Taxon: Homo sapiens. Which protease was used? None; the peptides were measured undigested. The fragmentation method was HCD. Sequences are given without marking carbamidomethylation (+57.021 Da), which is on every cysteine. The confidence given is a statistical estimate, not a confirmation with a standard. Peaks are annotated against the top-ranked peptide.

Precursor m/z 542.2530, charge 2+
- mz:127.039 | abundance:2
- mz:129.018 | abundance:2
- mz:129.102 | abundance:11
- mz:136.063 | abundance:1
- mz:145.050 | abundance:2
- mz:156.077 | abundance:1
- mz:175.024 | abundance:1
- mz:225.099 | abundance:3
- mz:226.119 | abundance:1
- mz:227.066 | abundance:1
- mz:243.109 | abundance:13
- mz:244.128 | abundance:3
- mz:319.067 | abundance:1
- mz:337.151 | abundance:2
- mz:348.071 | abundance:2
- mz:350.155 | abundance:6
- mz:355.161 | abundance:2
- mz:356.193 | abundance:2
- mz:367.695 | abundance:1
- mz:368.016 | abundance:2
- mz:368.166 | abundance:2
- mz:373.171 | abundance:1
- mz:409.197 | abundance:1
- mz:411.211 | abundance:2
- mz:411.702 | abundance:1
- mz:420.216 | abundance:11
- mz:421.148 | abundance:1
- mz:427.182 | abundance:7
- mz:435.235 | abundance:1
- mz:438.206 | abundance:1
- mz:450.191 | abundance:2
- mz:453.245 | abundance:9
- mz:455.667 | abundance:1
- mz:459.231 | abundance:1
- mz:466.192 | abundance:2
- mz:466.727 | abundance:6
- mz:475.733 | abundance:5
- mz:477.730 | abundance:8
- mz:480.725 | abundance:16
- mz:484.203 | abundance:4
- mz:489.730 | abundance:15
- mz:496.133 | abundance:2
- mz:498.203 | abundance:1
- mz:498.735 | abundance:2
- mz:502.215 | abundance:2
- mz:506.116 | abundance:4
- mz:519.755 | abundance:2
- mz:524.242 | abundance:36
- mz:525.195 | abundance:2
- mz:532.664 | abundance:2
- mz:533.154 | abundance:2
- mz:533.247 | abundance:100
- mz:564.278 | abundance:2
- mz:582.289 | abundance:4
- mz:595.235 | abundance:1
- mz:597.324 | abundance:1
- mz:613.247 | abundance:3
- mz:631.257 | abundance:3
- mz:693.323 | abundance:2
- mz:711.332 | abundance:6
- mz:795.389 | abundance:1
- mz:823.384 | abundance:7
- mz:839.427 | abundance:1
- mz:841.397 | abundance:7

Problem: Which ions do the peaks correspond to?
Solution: 243.11: y2 +HS, 356.19: y3 +L, 453.25: y4 +P, 582.29: y5 +E, 711.33: y6 +E, 839.43: y7 +K, 420.22: y7²⁺, 477.73: y8²⁺ +D, 373.17: b3 +EDK, 502.22: b4 +E, 631.26: b5 +E, 841.40: b7 +PL, 489.73: b8²⁺ +H, 225.10: y2-H2O, 435.24: y4-H2O, 564.28: y5-H2O, 693.32: y6-H2O, 411.21: y7-H2O²⁺, 411.70: y7-NH3²⁺, 227.07: b2-H2O, 355.16: b3-H2O, 484.20: b4-H2O, 613.25: b5-H2O, 823.38: b7-H2O, 480.73: b8-H2O²⁺, 533.25: prec-H2O²⁺, 244.13: internal DK

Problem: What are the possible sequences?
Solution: EDKEEPLHS
Confidence: 99%
Other possibilities: none

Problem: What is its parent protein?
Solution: Heat shock protein 75 kDa, mitochondrial (TRAP1, Q12931), residues 65 to 73.

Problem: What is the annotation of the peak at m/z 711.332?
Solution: m/z 711.332: y6, the last 6 residues (EEPLHS), charge 1+.

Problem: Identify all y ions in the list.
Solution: y2, y3, y4, y5, y6, y7 and y8.